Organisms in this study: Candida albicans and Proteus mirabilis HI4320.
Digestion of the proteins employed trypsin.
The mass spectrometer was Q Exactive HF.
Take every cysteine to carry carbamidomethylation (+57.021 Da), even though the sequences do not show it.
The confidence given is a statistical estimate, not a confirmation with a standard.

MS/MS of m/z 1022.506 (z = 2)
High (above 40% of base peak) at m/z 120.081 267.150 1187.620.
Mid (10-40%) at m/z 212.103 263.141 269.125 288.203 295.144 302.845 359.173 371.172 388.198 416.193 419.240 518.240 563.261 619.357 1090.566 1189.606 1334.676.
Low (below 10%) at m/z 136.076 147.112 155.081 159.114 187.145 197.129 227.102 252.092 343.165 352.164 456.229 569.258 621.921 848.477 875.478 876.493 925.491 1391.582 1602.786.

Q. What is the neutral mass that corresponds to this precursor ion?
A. The calculation (m/z − 1.00728) × 2 returns 2042.997 Da.

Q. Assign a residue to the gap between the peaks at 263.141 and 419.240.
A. With a residue mass of 156.101, arginine (R) matches the gap of 156.099.

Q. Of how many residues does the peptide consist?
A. Residues: 17.

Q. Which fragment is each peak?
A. 263.14 y2+, 419.24 y3+, 619.36 y5+, 875.48 y7+, 1090.57 y9+, 1187.62 y10+, 1334.68 y11+, 1602.79 y14+, 295.14 b2+, 267.15 a2+, 155.08 internal GP, 212.10 internal PN, 269.13 internal GPN, 352.16 internal FFG, 359.17 internal PNF, 416.19 internal FGPN, 120.08 imm. F

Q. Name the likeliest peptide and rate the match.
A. {"FFFGPNFPSQQQSIRPF": 0.99}

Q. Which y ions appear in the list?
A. y2, y3, y5, y7, y9, y10, y11 and y14.

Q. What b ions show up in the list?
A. b2.